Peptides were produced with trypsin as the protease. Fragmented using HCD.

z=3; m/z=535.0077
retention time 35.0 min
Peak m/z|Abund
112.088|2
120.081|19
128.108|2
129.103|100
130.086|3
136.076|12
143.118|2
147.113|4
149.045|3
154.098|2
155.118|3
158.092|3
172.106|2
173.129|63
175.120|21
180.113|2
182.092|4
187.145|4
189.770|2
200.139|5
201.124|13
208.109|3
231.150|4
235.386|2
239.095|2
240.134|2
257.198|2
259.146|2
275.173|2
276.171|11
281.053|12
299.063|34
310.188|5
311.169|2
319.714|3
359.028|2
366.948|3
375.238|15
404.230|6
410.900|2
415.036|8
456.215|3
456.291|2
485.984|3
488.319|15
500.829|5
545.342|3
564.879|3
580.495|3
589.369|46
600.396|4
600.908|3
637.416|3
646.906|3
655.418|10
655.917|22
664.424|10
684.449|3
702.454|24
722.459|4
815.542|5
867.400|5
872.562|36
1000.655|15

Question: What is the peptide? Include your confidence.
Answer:
1. FKQAKKGLLTLTVR (99%)

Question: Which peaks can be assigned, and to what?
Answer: 175.120 = y1 | 375.238 = y3 | 488.319 = y4 | 589.369 = y5 | 702.454 = y6 | 815.542 = y7 | 872.562 = y8 | 1000.655 = y9 | 500.829 = y9 2+ | 564.879 = y10 2+ | 600.396 = y11 2+ | 664.424 = y12 2+ | 485.984 = y13 3+ | 276.171 = b2 | 404.230 = b3 | 158.092 = y1-NH3 | 684.449 = y6-H2O | 655.418 = y12-H2O 2+ | 655.917 = y12-NH3 2+ | 259.146 = b2-NH3 | 173.129 = int. TV-CO | 200.139 = int. AK | 201.124 = int. TV | 257.198 = int. KK | 456.291 = int. KQAK | 112.088 = imm. R-NH3 | 120.081 = imm. F